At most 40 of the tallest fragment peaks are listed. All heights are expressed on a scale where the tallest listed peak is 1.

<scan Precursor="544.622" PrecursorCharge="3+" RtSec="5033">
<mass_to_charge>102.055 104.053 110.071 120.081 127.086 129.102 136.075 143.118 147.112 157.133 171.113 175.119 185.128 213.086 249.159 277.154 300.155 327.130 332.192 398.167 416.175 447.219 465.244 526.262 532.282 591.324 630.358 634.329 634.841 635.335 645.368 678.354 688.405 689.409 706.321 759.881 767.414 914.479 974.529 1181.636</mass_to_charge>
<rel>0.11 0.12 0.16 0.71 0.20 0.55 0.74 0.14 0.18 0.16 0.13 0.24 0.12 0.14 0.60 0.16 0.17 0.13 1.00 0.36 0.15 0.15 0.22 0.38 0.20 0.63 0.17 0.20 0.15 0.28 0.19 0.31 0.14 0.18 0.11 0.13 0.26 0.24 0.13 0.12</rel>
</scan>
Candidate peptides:
* IYSSPGLFHNVLER, probability 0.99
Theoretical neutral mass: 1630.8467 Da
Intensity explained: 48%
Cleavages seen: 8 of 13
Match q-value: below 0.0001
Precursor neutral mass: 1630.844 Da
Stretches of unproven order: P5-L7, N10-E13
Peaks accounted for:
102.06: imm(E)
110.07: imm(H)
120.08: imm(F)
136.08: imm(Y)
143.12: internal GL-CO
171.11: internal GL
175.12: y1
249.16: a2
277.15: b2
591.32: y10 2+
630.36: y5
634.84: y11 2+
678.35: y12 2+
759.88: y13 2+
767.41: y6
914.48: y7
1181.64: y10

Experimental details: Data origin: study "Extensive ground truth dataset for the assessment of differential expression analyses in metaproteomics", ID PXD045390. Digestion of the proteins employed trypsin. The peptide ions were fragmented by HCD; the mass spectrometer was Orbitrap Exploris 480.